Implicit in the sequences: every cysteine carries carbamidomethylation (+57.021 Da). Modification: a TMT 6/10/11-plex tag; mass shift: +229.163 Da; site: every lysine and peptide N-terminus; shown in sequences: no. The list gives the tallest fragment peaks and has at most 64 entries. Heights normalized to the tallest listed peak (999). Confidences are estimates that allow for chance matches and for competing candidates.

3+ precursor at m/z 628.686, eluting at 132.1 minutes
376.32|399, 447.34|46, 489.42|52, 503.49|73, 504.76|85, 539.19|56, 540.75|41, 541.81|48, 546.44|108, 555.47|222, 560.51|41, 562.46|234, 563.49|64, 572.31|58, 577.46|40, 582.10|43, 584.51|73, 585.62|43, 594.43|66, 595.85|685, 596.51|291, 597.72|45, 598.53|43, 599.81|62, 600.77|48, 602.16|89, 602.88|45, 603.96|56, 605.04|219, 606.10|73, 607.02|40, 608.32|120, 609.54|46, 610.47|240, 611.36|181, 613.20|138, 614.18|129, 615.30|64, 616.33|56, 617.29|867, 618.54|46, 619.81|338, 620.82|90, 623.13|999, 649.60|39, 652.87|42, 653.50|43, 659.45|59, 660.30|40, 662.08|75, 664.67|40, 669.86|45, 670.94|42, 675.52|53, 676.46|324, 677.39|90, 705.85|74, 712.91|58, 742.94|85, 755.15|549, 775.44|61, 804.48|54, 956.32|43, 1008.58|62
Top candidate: TQPTFGFTVNWK
ID confidence: almost certain, 99%
Modifications: only the fixed ones | Chemical formula: C84[13C]8H136N18[15N]2O22 | Calculated mass: 1883.0347 Da | Explained intensity: 48% | Backbone bonds with an ion: 6 of 11 | Protein match: Avidin (AVD, P02701) | Protein positions: 84-95 | Residues whose order the peaks leave open: T1-F5, G6-F7
Fragment ions:
ion	m/z
y(1)	376.32
b(7)++	504.76
b(8)-H2O++	546.44
b(8)++	555.47
y(2)	562.46
y(2) iso1	563.49
b(9)-H2O++	595.85
b(9)++	605.04
prec-H2O+++	623.13
y(3)	676.46
y(3) iso1	677.39
b(11)++	755.15
y(4)	775.44
b(5)	804.48
b(7)	1008.58

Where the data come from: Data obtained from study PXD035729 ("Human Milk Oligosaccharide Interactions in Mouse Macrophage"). The biological material was derived from Mus musculus. Sample conditions: strain: RAW 264.7; material: macrophage cells; extract: streptavidin enrichment of probe-crosslinked proteins. The sample was digested using trypsin. Acquired with CID fragmentation. Fragment masses are of low resolution, good to about 0.5 m/z.